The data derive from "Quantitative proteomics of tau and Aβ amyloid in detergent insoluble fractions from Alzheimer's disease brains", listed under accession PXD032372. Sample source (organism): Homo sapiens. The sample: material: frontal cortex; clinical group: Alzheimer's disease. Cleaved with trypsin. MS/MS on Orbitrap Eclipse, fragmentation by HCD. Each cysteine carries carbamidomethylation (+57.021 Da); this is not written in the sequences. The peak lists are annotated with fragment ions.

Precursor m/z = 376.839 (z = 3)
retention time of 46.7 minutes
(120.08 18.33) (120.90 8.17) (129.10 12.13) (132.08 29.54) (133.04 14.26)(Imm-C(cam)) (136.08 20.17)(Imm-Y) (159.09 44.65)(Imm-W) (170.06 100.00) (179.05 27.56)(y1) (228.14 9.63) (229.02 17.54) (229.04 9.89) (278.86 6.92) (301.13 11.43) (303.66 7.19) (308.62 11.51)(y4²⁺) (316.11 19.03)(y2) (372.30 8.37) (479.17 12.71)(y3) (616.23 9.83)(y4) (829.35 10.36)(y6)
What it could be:
1) WLNVHYHC (near certain, 99%)
Modified residues: only the fixed ones; Elemental formula: C52H69N15O12S; Calculated monoisotopic mass: 1127.4971 Da; Share of listed intensity explained: 42%; Bond coverage: 5 of 7; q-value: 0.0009; Protein's organism: Homo sapiens; Specificity: one end was not made by the enzyme; Stretches of unproven order: W1-L2, N3-V4